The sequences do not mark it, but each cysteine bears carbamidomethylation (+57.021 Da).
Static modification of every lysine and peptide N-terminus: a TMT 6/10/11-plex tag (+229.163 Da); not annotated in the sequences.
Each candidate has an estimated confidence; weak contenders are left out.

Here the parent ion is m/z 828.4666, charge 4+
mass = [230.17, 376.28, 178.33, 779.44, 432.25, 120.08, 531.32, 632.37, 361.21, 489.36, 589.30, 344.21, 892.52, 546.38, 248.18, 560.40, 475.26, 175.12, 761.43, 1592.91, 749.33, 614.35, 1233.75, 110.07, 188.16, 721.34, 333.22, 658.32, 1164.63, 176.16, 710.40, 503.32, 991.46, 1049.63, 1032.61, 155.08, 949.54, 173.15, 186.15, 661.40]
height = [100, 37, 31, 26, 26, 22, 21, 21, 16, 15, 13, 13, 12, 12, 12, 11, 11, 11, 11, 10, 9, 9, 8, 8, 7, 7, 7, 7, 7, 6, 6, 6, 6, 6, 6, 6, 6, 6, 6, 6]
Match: NMEQTIKDLQHRLDEAEQIALK
How sure: 60%
Observed mass: 3309.837 Da
Peak identities: 110.07 [immonium H] | 230.17 [intact tag] | 344.21 [b1] | 376.28 [y1] | 475.26 [b2] | 489.36 [y2] | 560.40 [y3]
Likely also present: MAVTFIGNSTAIQELFKR/3 at m/z 828.81, with 175.12 [y1] | 432.25 [b2] | 531.32 [b3] | 632.37 [b4] | 779.44 [b5] | 892.52 [b6] | 949.54 [b7] | 1049.63 [y6] | 1233.75 [y8] | 1592.91 [y12]

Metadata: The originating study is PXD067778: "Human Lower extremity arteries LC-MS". Taxonomy: Homo sapiens. The sample: material: lower extremity artery. Digest: trypsin. Instrument = TripleTOF 5600; fragmentation = HCD.